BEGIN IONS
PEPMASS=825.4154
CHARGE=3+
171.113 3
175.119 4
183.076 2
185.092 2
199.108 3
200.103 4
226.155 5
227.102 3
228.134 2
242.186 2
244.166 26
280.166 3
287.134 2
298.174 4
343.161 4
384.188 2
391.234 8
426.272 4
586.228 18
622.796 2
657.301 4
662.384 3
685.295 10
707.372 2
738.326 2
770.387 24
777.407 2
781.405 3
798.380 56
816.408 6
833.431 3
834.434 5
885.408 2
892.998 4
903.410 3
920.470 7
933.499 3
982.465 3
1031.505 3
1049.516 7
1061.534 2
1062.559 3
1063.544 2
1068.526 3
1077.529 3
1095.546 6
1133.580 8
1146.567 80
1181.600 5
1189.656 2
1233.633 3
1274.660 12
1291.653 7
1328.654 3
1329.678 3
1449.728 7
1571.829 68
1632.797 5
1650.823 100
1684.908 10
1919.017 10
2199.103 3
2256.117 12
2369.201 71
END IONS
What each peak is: 1146.567 (y10); 1571.829 (y14); 244.166 (y2); 1274.660 (y11); 1684.908 (y15); 391.234 (y3); 920.470 (y8); 1049.516 (y9); 226.155 (y2-H2O); 343.161 (b4); 426.272 (internal PSIK); 298.174 (internal IPS); 280.166 (internal IPS-H2O); 171.113 (b2); 1031.505 (y9-H2O); 662.384 (y6); 903.410 (b8); 777.407 (y14-H2O²⁺); 228.134 (b3)
Best match: LGGDC(cam)M(cam)VIPSIKPEEEGTIFPK (0.45); else (cam)-LGGDC(cam)MVIPSIKPEEEGTIFPK (0.20)
Observed mass: 2473.224 Da

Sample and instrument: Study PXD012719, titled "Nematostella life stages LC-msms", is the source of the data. The sample analysed here came from Nematostella vectensis. Eggs dejellied with cysteine; lysis in 8 M urea/ammonium bicarbonate, DTT/iodoacetamide, trypsin digestion, C18 StageTip desalting; nanoUHPLC 180-min gradient on 50 cm PepMap C18, Q Exactive Plus, data-dependent top-15 HCD. Protease used: trypsin. Where isotope peaks gave a fragment's charge, it was converted to its singly charged m/z.